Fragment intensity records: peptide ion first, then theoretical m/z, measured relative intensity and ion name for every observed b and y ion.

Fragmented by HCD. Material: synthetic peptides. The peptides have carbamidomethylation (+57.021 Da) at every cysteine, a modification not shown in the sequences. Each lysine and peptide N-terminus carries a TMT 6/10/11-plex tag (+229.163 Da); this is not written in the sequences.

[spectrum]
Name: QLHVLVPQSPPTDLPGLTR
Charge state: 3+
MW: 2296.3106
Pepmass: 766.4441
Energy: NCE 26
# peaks
> MZ 175.119 rel_int 2 assignment y1
> MZ 272.166 rel_int 2 assignment y5++
> MZ 276.167 rel_int 1 assignment y2
> MZ 304.690 rel_int 15 assignment b3++
> MZ 354.224 rel_int 38 assignment b4++
> MZ 410.766 rel_int 62 assignment b5++
> MZ 460.300 rel_int 59 assignment b6++
> MZ 471.313 rel_int 3 assignment b2
> MZ 485.272 rel_int 3 assignment y9++
> MZ 508.826 rel_int 3 assignment b7++
> MZ 533.798 rel_int 79 assignment y10++
> MZ 543.325 rel_int 9 assignment y5
> MZ 572.856 rel_int 11 assignment b8++
> MZ 577.314 rel_int 5 assignment y11++
> MZ 608.372 rel_int 10 assignment b3
> MZ 616.372 rel_int 11 assignment b9++
> MZ 641.344 rel_int 1 assignment y12++
> MZ 656.409 rel_int 14 assignment y6
> MZ 664.898 rel_int 1 assignment b10++
> MZ 689.870 rel_int 84 assignment y13++
> MZ 707.440 rel_int 11 assignment b4
> MZ 739.404 rel_int 9 assignment y14++
> MZ 820.524 rel_int 26 assignment b5
> MZ 872.484 rel_int 3 assignment y8
> MZ 878.004 rel_int 3 assignment b14++
> MZ 919.593 rel_int 100 assignment b6
> MZ 969.536 rel_int 18 assignment y9
> MZ 1066.589 rel_int 45 assignment y10
> MZ 1144.704 rel_int 3 assignment b8
> MZ 1153.621 rel_int 25 assignment y11
> MZ 1231.736 rel_int 8 assignment b9
> MZ 1281.680 rel_int 3 assignment y12
> MZ 1378.733 rel_int 45 assignment y13
> MZ 1477.801 rel_int 2 assignment y14

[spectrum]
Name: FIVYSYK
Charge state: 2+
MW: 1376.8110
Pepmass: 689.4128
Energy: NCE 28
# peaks
> MZ 376.276 rel_int 28 assignment y1
> MZ 377.239 rel_int 82 assignment b1
> MZ 490.323 rel_int 99 assignment b2
> MZ 539.339 rel_int 19 assignment y2
> MZ 589.391 rel_int 89 assignment b3
> MZ 626.371 rel_int 50 assignment y3
> MZ 752.454 rel_int 43 assignment b4
> MZ 789.434 rel_int 100 assignment y4
> MZ 839.486 rel_int 19 assignment b5
> MZ 888.503 rel_int 82 assignment y5
> MZ 1001.587 rel_int 44 assignment y6

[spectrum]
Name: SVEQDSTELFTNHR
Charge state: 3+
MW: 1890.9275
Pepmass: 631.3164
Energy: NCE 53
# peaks
> MZ 175.119 rel_int 50 assignment y1
> MZ 264.138 rel_int 1 assignment y4++
> MZ 312.178 rel_int 13 assignment y2
> MZ 317.202 rel_int 100 assignment b1
> MZ 416.271 rel_int 84 assignment b2
> MZ 426.221 rel_int 7 assignment y3
> MZ 509.259 rel_int 1 assignment y8++
> MZ 527.268 rel_int 14 assignment y4
> MZ 545.313 rel_int 68 assignment b3
> MZ 673.372 rel_int 11 assignment b4
> MZ 674.337 rel_int 11 assignment y5
> MZ 787.421 rel_int 4 assignment y6
> MZ 788.399 rel_int 23 assignment b5
> MZ 875.431 rel_int 2 assignment b6

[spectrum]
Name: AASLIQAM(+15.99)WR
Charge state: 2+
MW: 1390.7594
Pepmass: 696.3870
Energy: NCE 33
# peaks
> MZ 175.119 rel_int 100 assignment y1
> MZ 301.207 rel_int 99 assignment b1
> MZ 361.198 rel_int 36 assignment y2
> MZ 372.244 rel_int 61 assignment b2
> MZ 459.276 rel_int 48 assignment b3
> MZ 508.234 rel_int 5 assignment y3
> MZ 572.361 rel_int 79 assignment b4
> MZ 579.271 rel_int 8 assignment y4
> MZ 685.445 rel_int 84 assignment b5
> MZ 707.329 rel_int 12 assignment y5
> MZ 813.503 rel_int 51 assignment b6
> MZ 820.413 rel_int 13 assignment y6
> MZ 884.540 rel_int 46 assignment b7
> MZ 933.497 rel_int 6 assignment y7
> MZ 1020.530 rel_int 11 assignment y8
> MZ 1031.576 rel_int 18 assignment b8
> MZ 1091.567 rel_int 15 assignment y9

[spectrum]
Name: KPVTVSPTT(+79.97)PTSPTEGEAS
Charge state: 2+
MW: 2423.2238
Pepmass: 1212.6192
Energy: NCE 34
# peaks
> MZ 587.428 rel_int 100 assignment b1
> MZ 690.294 rel_int 24 assignment y7
> MZ 725.410 rel_int 41 assignment b9++
> MZ 777.326 rel_int 5 assignment y8
> MZ 783.549 rel_int 16 assignment b3
> MZ 824.460 rel_int 14 assignment b11++
> MZ 867.976 rel_int 23 assignment b12++
> MZ 884.597 rel_int 28 assignment b4
> MZ 975.427 rel_int 17 assignment y10
> MZ 983.665 rel_int 60 assignment b5
> MZ 1070.697 rel_int 78 assignment b6
> MZ 1268.798 rel_int 31 assignment b8
> MZ 1449.812 rel_int 70 assignment b9
> MZ 1647.912 rel_int 14 assignment b11
> MZ 1734.944 rel_int 27 assignment b12

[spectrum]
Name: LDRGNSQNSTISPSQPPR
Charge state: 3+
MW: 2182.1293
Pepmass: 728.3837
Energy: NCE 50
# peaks
> MZ 175.119 rel_int 100 assignment y1
> MZ 272.172 rel_int 22 assignment y2
> MZ 307.695 rel_int 4 assignment b3++
> MZ 341.188 rel_int 7 assignment y6++
> MZ 343.254 rel_int 28 assignment b1
> MZ 369.224 rel_int 61 assignment y3
> MZ 393.227 rel_int 3 assignment b5++
> MZ 436.743 rel_int 3 assignment b6++
> MZ 458.281 rel_int 58 assignment b2
> MZ 497.283 rel_int 7 assignment y4
> MZ 500.772 rel_int 11 assignment b7++
> MZ 535.285 rel_int 4 assignment y10++
> MZ 557.794 rel_int 15 assignment b8++
> MZ 584.315 rel_int 17 assignment y5
> MZ 592.307 rel_int 7 assignment y11++
> MZ 601.310 rel_int 8 assignment b9++
> MZ 614.382 rel_int 3 assignment b3
> MZ 651.834 rel_int 10 assignment b10++
> MZ 671.404 rel_int 6 assignment b4
> MZ 681.368 rel_int 29 assignment y6
> MZ 768.400 rel_int 53 assignment y7
> MZ 872.479 rel_int 7 assignment b6
> MZ 881.484 rel_int 8 assignment y8
> MZ 956.490 rel_int 6 assignment b16++
> MZ 1069.564 rel_int 6 assignment y10
> MZ 1183.607 rel_int 4 assignment y11
> MZ 1302.660 rel_int 4 assignment b10

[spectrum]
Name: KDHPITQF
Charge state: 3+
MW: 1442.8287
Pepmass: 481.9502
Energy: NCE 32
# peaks
> MZ 166.086 rel_int 12 assignment y1
> MZ 294.145 rel_int 2 assignment y2
> MZ 351.731 rel_int 41 assignment b2++
> MZ 395.193 rel_int 3 assignment y3
> MZ 420.261 rel_int 100 assignment b3++
> MZ 468.787 rel_int 21 assignment b4++
> MZ 525.329 rel_int 38 assignment b5++
> MZ 575.853 rel_int 15 assignment b6++
> MZ 605.329 rel_int 1 assignment y5
> MZ 639.882 rel_int 9 assignment b7++
> MZ 702.455 rel_int 10 assignment b2
> MZ 839.514 rel_int 7 assignment b3

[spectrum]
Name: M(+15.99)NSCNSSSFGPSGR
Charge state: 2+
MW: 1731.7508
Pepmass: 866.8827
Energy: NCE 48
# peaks
> MZ 175.119 rel_int 100 assignment y1
> MZ 232.140 rel_int 36 assignment y2
> MZ 319.172 rel_int 9 assignment y3
> MZ 377.206 rel_int 11 assignment b1
> MZ 416.225 rel_int 50 assignment y4
> MZ 473.247 rel_int 65 assignment y5
> MZ 491.249 rel_int 5 assignment b2
> MZ 578.281 rel_int 7 assignment b3
> MZ 620.315 rel_int 40 assignment y6
> MZ 707.347 rel_int 31 assignment y7
> MZ 794.379 rel_int 27 assignment y8
> MZ 881.411 rel_int 17 assignment y9
> MZ 995.454 rel_int 19 assignment y10
> MZ 1155.485 rel_int 10 assignment y11
> MZ 1242.517 rel_int 5 assignment y12
> MZ 1356.560 rel_int 8 assignment y13

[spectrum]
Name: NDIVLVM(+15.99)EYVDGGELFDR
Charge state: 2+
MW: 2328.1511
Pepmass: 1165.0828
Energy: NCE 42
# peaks
> MZ 175.119 rel_int 33 assignment y1
> MZ 290.146 rel_int 3 assignment y2
> MZ 344.213 rel_int 10 assignment b1
> MZ 437.214 rel_int 2 assignment y3
> MZ 459.240 rel_int 100 assignment b2
> MZ 504.243 rel_int 2 assignment y9++
> MZ 550.298 rel_int 7 assignment y4
> MZ 572.324 rel_int 43 assignment b3
> MZ 671.393 rel_int 42 assignment b4
> MZ 679.341 rel_int 2 assignment y5
> MZ 736.362 rel_int 2 assignment y6
> MZ 784.477 rel_int 23 assignment b5
> MZ 793.384 rel_int 52 assignment y7
> MZ 883.545 rel_int 10 assignment b6
> MZ 908.411 rel_int 2 assignment y8
> MZ 1170.543 rel_int 3 assignment y10
> MZ 1299.585 rel_int 3 assignment y11

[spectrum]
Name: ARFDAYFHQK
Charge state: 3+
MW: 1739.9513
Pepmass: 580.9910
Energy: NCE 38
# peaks
> MZ 229.158 rel_int 8 assignment b2++
> MZ 301.207 rel_int 5 assignment b1
> MZ 321.200 rel_int 52 assignment y3++
> MZ 360.206 rel_int 84 assignment b4++
> MZ 376.276 rel_int 94 assignment y1
> MZ 394.734 rel_int 9 assignment y4++
> MZ 395.724 rel_int 15 assignment b5++
> MZ 457.308 rel_int 4 assignment b2
> MZ 476.266 rel_int 4 assignment y5++
> MZ 477.256 rel_int 25 assignment b6++
> MZ 504.334 rel_int 100 assignment y2
> MZ 511.785 rel_int 8 assignment y6++
> MZ 550.790 rel_int 23 assignment b7++
> MZ 619.319 rel_int 25 assignment b8++
> MZ 641.393 rel_int 40 assignment y3
> MZ 683.349 rel_int 12 assignment b9++
> MZ 719.404 rel_int 22 assignment b4
> MZ 788.462 rel_int 10 assignment y4
> MZ 790.441 rel_int 10 assignment b5
> MZ 951.525 rel_int 4 assignment y5
> MZ 953.504 rel_int 20 assignment b6
> MZ 1022.562 rel_int 12 assignment y6
> MZ 1100.573 rel_int 22 assignment b7
> MZ 1237.632 rel_int 4 assignment b8